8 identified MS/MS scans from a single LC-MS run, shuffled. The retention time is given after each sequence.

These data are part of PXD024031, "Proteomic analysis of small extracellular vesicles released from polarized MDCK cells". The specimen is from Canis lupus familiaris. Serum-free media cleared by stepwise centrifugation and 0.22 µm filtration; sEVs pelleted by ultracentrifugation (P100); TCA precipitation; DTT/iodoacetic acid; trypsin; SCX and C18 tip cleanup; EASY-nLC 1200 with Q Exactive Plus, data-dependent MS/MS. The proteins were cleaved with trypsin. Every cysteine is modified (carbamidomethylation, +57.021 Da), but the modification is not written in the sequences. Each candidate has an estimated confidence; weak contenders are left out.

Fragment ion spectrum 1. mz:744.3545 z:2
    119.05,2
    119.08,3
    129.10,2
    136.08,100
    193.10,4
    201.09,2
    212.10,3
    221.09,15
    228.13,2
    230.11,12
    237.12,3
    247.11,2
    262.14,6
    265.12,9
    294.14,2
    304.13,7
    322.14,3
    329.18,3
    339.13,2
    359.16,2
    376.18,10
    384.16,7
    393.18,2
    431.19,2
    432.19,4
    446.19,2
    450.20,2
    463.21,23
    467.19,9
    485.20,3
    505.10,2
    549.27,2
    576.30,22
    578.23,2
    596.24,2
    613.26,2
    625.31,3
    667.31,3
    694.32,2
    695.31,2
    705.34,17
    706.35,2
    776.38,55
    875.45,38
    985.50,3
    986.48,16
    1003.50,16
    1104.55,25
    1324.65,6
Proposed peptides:
* YGYTQVAELSNDK (confident)
Annotated peaks: 129.10 (y_1-H2O+), 136.08 (Y immonium), 193.10 (a_2+), 201.09 (int. AE), 212.10 (int. TQ-H2O), 221.09 (b_2+), 228.13 (int. QV), 230.11 (int. TQ), 237.12 (int. YT-CO), 247.11 (int. YT-H2O), 262.14 (y_2+), 265.12 (int. YT), 304.13 (int. GYT-H2O), 322.14 (int. GYT), 329.18 (int. TQV), 359.16 (y_3-NH3+), 376.18 (y_3+), 384.16 (b_3+), 393.18 (int. YTQ), 446.19 (y_4-NH3+), 450.20 (int. GYTQ), 463.21 (y_4+), 467.19 (b_4-H2O+), 485.20 (b_4+), 576.30 (y_5+), 596.24 (b_5-NH3+), 613.26 (b_5+), 625.31 (y_11-H2O++), 694.32 (b_6-H2O+), 695.31 (b_6-NH3+), 705.34 (y_6+), 776.38 (y_7+), 875.45 (y_8+), 985.50 (y_9-H2O+), 986.48 (y_9-NH3+), 1003.50 (y_9+), 1104.55 (y_10+), 1324.65 (y_12+)
RT: 45.4 min

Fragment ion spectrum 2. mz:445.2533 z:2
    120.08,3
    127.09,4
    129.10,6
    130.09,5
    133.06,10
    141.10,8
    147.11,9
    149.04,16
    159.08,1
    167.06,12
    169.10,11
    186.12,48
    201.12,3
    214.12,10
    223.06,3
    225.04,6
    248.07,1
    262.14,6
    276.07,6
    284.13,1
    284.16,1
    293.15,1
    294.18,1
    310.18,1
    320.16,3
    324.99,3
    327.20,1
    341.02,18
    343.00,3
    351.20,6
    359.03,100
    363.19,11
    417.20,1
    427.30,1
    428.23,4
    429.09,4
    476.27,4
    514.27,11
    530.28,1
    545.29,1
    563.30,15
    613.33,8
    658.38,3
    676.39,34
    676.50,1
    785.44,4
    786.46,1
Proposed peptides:
* NVLSLTDK (confident)
Annotated peaks: 129.10 (y_1-H2O+), 130.09 (y_1-NH3+), 147.11 (y_1+), 186.12 (a_2+), 214.12 (b_2+), 262.14 (y_2+), 310.18 (b_3-NH3+), 327.20 (b_3+), 363.19 (y_3+), 417.20 (int. SLTD), 476.27 (y_4+), 545.29 (y_5-H2O+), 563.30 (y_5+), 658.38 (y_6-H2O+), 676.39 (y_6+)
RT: 34.8 min

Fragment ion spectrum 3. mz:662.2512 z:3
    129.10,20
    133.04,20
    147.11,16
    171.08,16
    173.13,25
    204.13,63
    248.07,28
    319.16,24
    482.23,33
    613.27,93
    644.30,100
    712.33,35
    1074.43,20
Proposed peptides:
* SCECSSLSDSCVMYDGK (confident)
Annotated peaks: 129.10 (y_1-H2O+), 133.04 (C(cam) immonium), 147.11 (y_1+), 204.13 (y_2+), 248.07 (b_2+), 319.16 (y_3+), 482.23 (y_4+), 613.27 (y_5+), 712.33 (y_6+), 1074.43 (y_9+)
RT: 42.4 min

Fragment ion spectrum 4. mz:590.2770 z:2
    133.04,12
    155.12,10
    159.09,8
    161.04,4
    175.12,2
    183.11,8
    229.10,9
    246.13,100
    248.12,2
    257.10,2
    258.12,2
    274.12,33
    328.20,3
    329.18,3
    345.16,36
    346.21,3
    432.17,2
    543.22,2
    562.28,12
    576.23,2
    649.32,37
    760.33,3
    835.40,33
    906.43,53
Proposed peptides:
* CLAWSSEQAK (confident)
Annotated peaks: 133.04 (a_1+), 159.09 (W immonium), 246.13 (a_2+), 258.12 (int. AW), 274.12 (b_2+), 328.20 (y_3-H2O+), 329.18 (y_3-NH3+), 345.16 (b_3+), 346.21 (y_3+), 432.17 (int. SSEQ), 562.28 (y_5+), 649.32 (y_6+), 835.40 (y_7+), 906.43 (y_8+)
RT: 29.7 min

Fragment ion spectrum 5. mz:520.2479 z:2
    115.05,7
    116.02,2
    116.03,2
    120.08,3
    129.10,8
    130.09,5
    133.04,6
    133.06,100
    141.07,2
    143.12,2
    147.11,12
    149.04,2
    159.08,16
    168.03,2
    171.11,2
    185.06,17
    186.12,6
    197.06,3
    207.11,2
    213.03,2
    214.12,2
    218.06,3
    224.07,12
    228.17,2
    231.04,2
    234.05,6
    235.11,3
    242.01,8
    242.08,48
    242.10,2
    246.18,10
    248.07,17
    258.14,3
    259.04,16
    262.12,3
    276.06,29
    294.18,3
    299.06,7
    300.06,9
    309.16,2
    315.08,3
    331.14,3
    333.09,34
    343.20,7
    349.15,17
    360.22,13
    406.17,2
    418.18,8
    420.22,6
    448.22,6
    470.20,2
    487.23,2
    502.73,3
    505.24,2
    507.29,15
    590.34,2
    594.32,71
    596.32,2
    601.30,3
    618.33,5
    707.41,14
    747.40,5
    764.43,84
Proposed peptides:
* DCGISFNVK (confident)
Annotated peaks: 120.08 (F immonium), 129.10 (y_1-H2O+), 130.09 (y_1-NH3+), 133.04 (C(cam) immonium), 143.12 (int. GI-CO), 147.11 (y_1+), 171.11 (int. GI), 186.12 (int. NV-CO), 207.11 (int. SF-CO), 214.12 (int. NV), 218.06 (int. CG), 228.17 (y_2-H2O+), 235.11 (int. SF), 246.18 (y_2+), 248.07 (a_2+), 258.14 (int. GIS), 262.12 (int. FN), 276.06 (b_2+), 315.08 (b_3-H2O+), 331.14 (int. CGI), 333.09 (b_3+), 343.20 (y_3-NH3+), 349.15 (int. SFN), 360.22 (y_3+), 418.18 (int. CGIS), 448.22 (int. SFNV), 507.29 (y_4+), 594.32 (y_5+), 707.41 (y_6+), 747.40 (y_7-NH3+), 764.43 (y_7+)
RT: 44.5 min

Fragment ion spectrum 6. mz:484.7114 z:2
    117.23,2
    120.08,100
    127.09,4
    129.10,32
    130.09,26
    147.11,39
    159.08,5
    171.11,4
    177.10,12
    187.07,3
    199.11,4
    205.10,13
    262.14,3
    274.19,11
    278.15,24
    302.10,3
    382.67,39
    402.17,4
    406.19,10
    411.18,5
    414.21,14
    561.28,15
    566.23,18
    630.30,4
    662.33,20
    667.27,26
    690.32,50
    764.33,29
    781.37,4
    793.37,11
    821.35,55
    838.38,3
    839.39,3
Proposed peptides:
* FGPTCSGDK (confident)
Annotated peaks: 120.08 (F immonium), 129.10 (y_1-H2O+), 130.09 (y_1-NH3+), 147.11 (y_1+), 171.11 (int. PT-CO), 177.10 (a_2+), 199.11 (int. PT), 205.10 (b_2+), 262.14 (y_2+), 382.67 (y_7++), 402.17 (y_8-H2O++), 406.19 (y_4+), 411.18 (y_8++), 566.23 (y_5+), 667.27 (y_6+), 764.33 (y_7+), 821.35 (y_8+)
RT: 14.6 min

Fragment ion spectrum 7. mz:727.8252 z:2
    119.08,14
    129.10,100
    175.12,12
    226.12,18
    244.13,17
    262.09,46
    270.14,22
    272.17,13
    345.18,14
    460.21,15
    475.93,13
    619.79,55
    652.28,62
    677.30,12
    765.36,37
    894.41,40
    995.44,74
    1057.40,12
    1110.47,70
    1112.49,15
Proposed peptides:
* TDKDTEISCTER (confident)
Annotated peaks: 175.12 (y_1+), 244.13 (int. DK), 262.09 (int. CT), 345.18 (b_3+), 460.21 (b_4+), 619.79 (y_10++), 652.28 (y_5+), 677.30 (y_11++), 765.36 (y_6+), 894.41 (y_7+), 995.44 (y_8+), 1110.47 (y_9+)
RT: 12.4 min

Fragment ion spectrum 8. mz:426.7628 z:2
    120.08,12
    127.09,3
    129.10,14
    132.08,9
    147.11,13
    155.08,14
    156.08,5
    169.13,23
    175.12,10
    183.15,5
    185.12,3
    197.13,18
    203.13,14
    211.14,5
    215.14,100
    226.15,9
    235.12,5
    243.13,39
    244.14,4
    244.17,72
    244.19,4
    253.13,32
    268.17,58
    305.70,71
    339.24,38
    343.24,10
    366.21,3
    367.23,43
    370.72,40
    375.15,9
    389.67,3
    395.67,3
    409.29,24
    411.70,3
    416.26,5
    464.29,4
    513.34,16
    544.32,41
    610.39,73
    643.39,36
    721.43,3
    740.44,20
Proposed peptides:
* LEPGLVPK (confident)
Annotated peaks: 127.09 (int. PG-CO), 129.10 (y_1-H2O+), 147.11 (y_1+), 155.08 (int. PG), 169.13 (int. VP-CO), 197.13 (int. VP), 215.14 (a_2+), 226.15 (y_2-H2O+), 243.13 (b_2+), 244.17 (y_2+), 268.17 (int. PGL), 305.70 (y_6++), 343.24 (y_3+), 367.23 (int. PGLV), 464.29 (int. PGLVP), 513.34 (y_5+), 610.39 (y_6+), 721.43 (y_7-H2O+)
Further peaks fit a co-eluting peptide: LPVQLQR, charge 2, m/z 427.27; its peaks: 175.12 (y_1+), 211.14 (b_2+), 416.26 (y_3+), 544.32 (y_4+), 643.39 (y_5+), 740.44 (y_6+)
RT: 30.1 min